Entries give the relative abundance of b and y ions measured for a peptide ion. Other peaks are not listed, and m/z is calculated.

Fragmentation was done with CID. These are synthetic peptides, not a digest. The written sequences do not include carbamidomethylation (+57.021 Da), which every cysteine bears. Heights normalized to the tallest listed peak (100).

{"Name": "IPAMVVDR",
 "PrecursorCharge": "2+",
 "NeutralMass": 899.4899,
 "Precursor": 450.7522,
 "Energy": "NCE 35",
 "mz": [175.119, 211.144, 282.181, 389.214, 394.210, 413.222, 488.283, 512.290, 619.323, 690.360, 726.385, 787.413],
 "intensity": [3, 4, 2, 5, 100, 2, 9, 2, 9, 20, 2, 12],
 "label": ["y1", "b2", "b3", "y3", "y7++", "b4", "y4", "b5", "y5", "y6", "b7", "y7"]}

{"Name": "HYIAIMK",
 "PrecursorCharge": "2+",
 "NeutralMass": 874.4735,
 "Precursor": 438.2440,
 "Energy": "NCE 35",
 "mz": [147.113, 243.129, 278.153, 288.183, 301.130, 369.715, 391.237, 414.214, 462.274, 485.251, 575.359, 598.335, 729.375, 738.422],
 "intensity": [19, 7, 27, 8, 60, 6, 7, 18, 10, 32, 92, 61, 61, 100],
 "label": ["y1", "b4++", "y2", "y5++", "b2", "y6++", "y3", "b3", "y4", "b4", "y5", "b5", "b6", "y6"]}

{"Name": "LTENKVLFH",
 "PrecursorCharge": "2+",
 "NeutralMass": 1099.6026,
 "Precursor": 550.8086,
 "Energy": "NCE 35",
 "mz": [156.077, 215.139, 303.145, 344.182, 379.221, 416.229, 443.743, 458.225, 473.274, 494.267, 515.298, 586.320, 643.393, 685.388, 757.436, 798.472, 886.478, 945.540, 987.526],
 "intensity": [15, 14, 37, 3, 10, 36, 32, 7, 3, 100, 34, 10, 15, 22, 37, 42, 46, 86, 3],
 "label": ["y1", "b2", "y2", "b3", "y6++", "y3", "y7++", "b4", "b8++", "y8++", "y4", "b5", "y5", "b6", "y6", "b7", "y7", "b8", "y8"]}

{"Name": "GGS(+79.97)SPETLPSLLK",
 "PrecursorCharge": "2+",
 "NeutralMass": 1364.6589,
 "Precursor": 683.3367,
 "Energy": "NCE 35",
 "mz": [260.197, 369.081, 373.281, 460.313, 466.133, 499.300, 542.816, 557.366, 595.176, 626.315, 654.826, 670.450, 696.224, 771.497, 809.308, 900.540, 997.593, 1106.477, 1219.561],
 "intensity": [5, 7, 2, 4, 1, 6, 2, 100, 4, 8, 64, 25, 2, 17, 10, 2, 38, 2, 4],
 "label": ["y2", "b4", "y3", "y4", "b5", "y9++", "y10++", "y5", "b6", "y11++", "y12++", "y6", "b7", "y7", "b8", "y8", "y9", "b11", "b12"]}

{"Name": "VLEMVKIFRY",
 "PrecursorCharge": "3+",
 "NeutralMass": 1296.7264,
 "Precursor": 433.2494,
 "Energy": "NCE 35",
 "mz": [213.160, 299.671, 342.202, 363.719, 413.253, 478.773, 485.251, 543.294, 572.311, 598.335, 599.836],
 "intensity": [14, 2, 2, 2, 2, 10, 2, 100, 2, 3, 35],
 "label": ["b2", "y4++", "b3", "y5++", "y6++", "y7++", "y3", "y8++", "b5", "y4", "y9++"]}

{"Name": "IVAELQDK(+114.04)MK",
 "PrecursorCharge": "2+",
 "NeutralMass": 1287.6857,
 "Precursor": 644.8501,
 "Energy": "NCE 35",
 "mz": [213.160, 278.153, 284.197, 413.239, 438.734, 503.255, 506.277, 520.291, 526.324, 538.774, 571.797, 588.308, 635.318, 654.382, 763.377, 769.409, 876.461, 1005.503, 1011.547, 1076.541, 1142.587, 1175.609],
 "intensity": [14, 6, 7, 17, 11, 4, 2, 23, 11, 100, 1, 32, 56, 4, 48, 12, 40, 23, 8, 69, 15, 1],
 "label": ["b2", "y2", "b3", "b4", "y6++", "y7++", "b8++", "y3", "b5", "y8++", "b9++", "y9++", "y4", "b6", "y5", "b7", "y6", "y7", "b8", "y8", "b9", "y9"]}

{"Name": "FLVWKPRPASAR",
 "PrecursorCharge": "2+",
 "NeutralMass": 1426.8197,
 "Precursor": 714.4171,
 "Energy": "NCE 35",
 "mz": [246.156, 261.160, 333.188, 360.228, 377.720, 441.767, 501.278, 512.808, 534.807, 546.307, 584.341, 627.361, 640.883, 657.379, 674.402, 754.432, 771.455, 882.527, 927.556, 1068.606, 1095.646, 1167.675, 1182.678, 1253.715],
 "intensity": [5, 59, 5, 36, 11, 30, 100, 2, 50, 36, 41, 5, 20, 5, 9, 77, 5, 18, 43, 16, 5, 5, 5, 73],
 "label": ["y2", "b2", "y3", "b3", "y7++", "y8++", "y5", "b8++", "y9++", "b4", "y10++", "b11++", "y11++", "y6", "b5", "y7", "b6", "y8", "b7", "y9", "b9", "y10", "b10", "b11"]}

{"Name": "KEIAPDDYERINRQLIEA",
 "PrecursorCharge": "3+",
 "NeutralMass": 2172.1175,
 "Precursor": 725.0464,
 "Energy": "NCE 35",
 "mz": [258.145, 371.229, 442.266, 556.830, 654.346, 702.883, 760.397, 769.373, 817.910, 866.437, 901.955, 958.497, 978.021, 1023.019],
 "intensity": [2, 2, 4, 3, 4, 32, 24, 5, 2, 67, 48, 100, 3, 98],
 "label": ["b2", "b3", "b4", "y9++", "b6", "y11++", "y12++", "b7", "y13++", "y14++", "y15++", "y16++", "b16++", "y17++"]}

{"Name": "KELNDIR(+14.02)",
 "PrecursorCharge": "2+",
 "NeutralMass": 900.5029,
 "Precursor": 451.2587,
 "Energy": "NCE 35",
 "mz": [189.135, 258.145, 302.219, 371.229, 387.211, 417.246, 531.289, 600.299, 644.373, 713.383, 773.415],
 "intensity": [9, 4, 76, 5, 1, 7, 19, 42, 77, 5, 100],
 "label": ["y1", "b2", "y2", "b3", "y6++", "y3", "y4", "b5", "y5", "b6", "y6"]}

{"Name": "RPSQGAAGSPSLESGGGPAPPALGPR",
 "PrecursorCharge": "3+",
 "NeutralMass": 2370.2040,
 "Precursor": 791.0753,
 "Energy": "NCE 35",
 "mz": [254.161, 272.172, 305.687, 329.193, 341.193, 354.214, 363.188, 389.732, 406.704, 438.259, 442.277, 466.769, 469.252, 495.280, 498.746, 513.314, 523.791, 526.273, 555.289, 567.307, 597.310, 610.367, 619.810, 663.326, 668.347, 688.370, 691.837, 707.420, 720.347, 725.369, 731.886, 748.858, 778.457, 780.412, 797.384, 812.401, 823.928, 832.903, 852.439, 875.510, 881.429, 887.958, 909.454, 923.476, 929.956, 932.531, 951.987, 965.474, 989.553, 996.486, 1022.016, 1046.574, 1050.527, 1059.532, 1099.053, 1108.059, 1109.570, 1133.606, 1238.612, 1262.649, 1325.644, 1382.666, 1439.687, 1496.709, 1664.799],
 "intensity": [3, 3, 1, 15, 3, 49, 3, 3, 3, 37, 10, 13, 3, 6, 6, 8, 6, 6, 4, 10, 6, 21, 23, 23, 11, 10, 18, 76, 34, 14, 8, 63, 35, 23, 1, 17, 37, 100, 20, 75, 10, 11, 6, 8, 7, 21, 7, 20, 18, 7, 37, 15, 20, 4, 4, 3, 7, 8, 13, 3, 4, 4, 4, 18, 7],
 "label": ["b2", "y2", "y6++", "y3", "b3", "y7++", "b8++", "y8++", "b9++", "y9++", "y4", "y10++", "b4", "y11++", "b11++", "y5", "y12++", "b5", "b12++", "y13++", "b6", "y6", "b13++", "b14++", "b7", "y15++", "b15++", "y7", "b16++", "b8", "y16++", "b17++", "y8", "y17++", "b18++", "b9", "y18++", "b19++", "y19++", "y9", "b20++", "y20++", "b10", "y21++", "b21++", "y10", "y22++", "b22++", "y11", "b11", "b23++", "y12", "b24++", "y24++", "b25++", "y25++", "b12", "y13", "b13", "y14", "b14", "b15", "b16", "b17", "b19"]}

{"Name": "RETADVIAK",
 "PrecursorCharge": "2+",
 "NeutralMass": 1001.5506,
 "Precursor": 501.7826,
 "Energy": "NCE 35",
 "mz": [147.113, 218.150, 286.151, 331.234, 336.669, 387.199, 393.211, 423.732, 428.730, 430.302, 458.236, 545.329, 573.263, 672.331, 717.414, 785.415, 846.457, 856.452],
 "intensity": [7, 37, 3, 14, 5, 1, 6, 18, 2, 76, 3, 1, 100, 76, 3, 93, 3, 64],
 "label": ["y1", "y2", "b2", "y3", "b6++", "b3", "b7++", "y8++", "b8++", "y4", "b4", "y5", "b5", "b6", "y7", "b7", "y8", "b8"]}

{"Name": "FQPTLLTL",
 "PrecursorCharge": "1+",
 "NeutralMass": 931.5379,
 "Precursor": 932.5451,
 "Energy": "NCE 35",
 "mz": [276.134, 459.318, 474.235, 587.319, 657.418, 700.403, 785.477, 801.451],
 "intensity": [1, 3, 3, 19, 100, 98, 6, 68],
 "label": ["b2", "y4", "b4", "b5", "y6", "b6", "y7", "b7"]}